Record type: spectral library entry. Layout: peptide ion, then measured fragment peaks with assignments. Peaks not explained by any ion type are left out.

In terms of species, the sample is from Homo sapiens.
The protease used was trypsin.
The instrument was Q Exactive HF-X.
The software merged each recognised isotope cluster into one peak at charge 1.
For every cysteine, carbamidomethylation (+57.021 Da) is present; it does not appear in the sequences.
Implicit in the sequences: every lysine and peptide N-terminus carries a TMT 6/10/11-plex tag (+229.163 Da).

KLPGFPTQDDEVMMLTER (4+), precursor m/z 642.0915
1001.66;1.00 "b5"
230.17;0.75 "whole tag"
973.66;0.72 "a5"
854.59;0.39 "b4"
780.38;0.39 "y6"
175.12;0.30 "y1"
649.34;0.29 "y5"
700.51;0.29 "b2"
120.08;0.26 "F immonium"
1686.92;0.25 "b11"
518.29;0.25 "y4"
1199.76;0.20 "b7"
1442.85;0.16 "b9"
102.06;0.16 "E immonium"
587.43;0.16 "b1"
1181.75;0.15 "b7-H2O"
104.05;0.14 "M immonium"
405.21;0.14 "y3"
101.07;0.12 "Q immonium"
879.44;0.08 "y7"
672.52;0.07 "a2"
245.08;0.07 "internal-DE"
158.09;0.07 "y1-NH3"
231.10;0.07 "internal-TE"
557.22;0.07 "internal-PTQDD"
263.09;0.06 "internal-MM"
171.11;0.06 "internal-PT-CO"
1171.76;0.06 "a7"
235.09;0.06 "internal-MM-CO"
388.18;0.06 "y3-NH3"
304.16;0.05 "y2"
442.19;0.05 "internal-PTQD"
1540.86;0.05 "b10-NH3"
244.09;0.05 "internal-QD"
199.11;0.05 "internal-PT"
826.59;0.05 "a4"
Match confidence: confident

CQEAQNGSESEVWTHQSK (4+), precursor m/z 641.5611
647.30;1.00 "b3"
230.17;0.86 "whole tag"
728.43;0.63 "y4"
518.26;0.49 "b2"
591.37;0.48 "y3"
463.31;0.47 "y2"
718.34;0.47 "b4"
829.48;0.39 "y5"
376.28;0.37 "y1"
1015.56;0.34 "y6"
390.20;0.30 "b1"
110.07;0.25 "H immonium"
102.06;0.24 "E immonium"
101.07;0.22 "Q immonium"
217.08;0.19 "internal-SE"
619.31;0.18 "a3"
846.40;0.16 "b5"
159.09;0.13 "W immonium"
1330.70;0.12 "y9"
1114.63;0.12 "y7"
574.34;0.10 "y3-NH3"
199.07;0.10 "internal-SE-H2O"
239.11;0.09 "internal-TH"
1017.47;0.08 "b7"
200.10;0.08 "internal-AQ"
690.35;0.07 "a4"
490.27;0.07 "a2"
266.13;0.06 "internal-HQ"
362.21;0.06 "a1"
189.09;0.06 "internal-SE-CO"
172.07;0.06 "internal-NG"
145.06;0.06 "internal-GS"
Match confidence: confident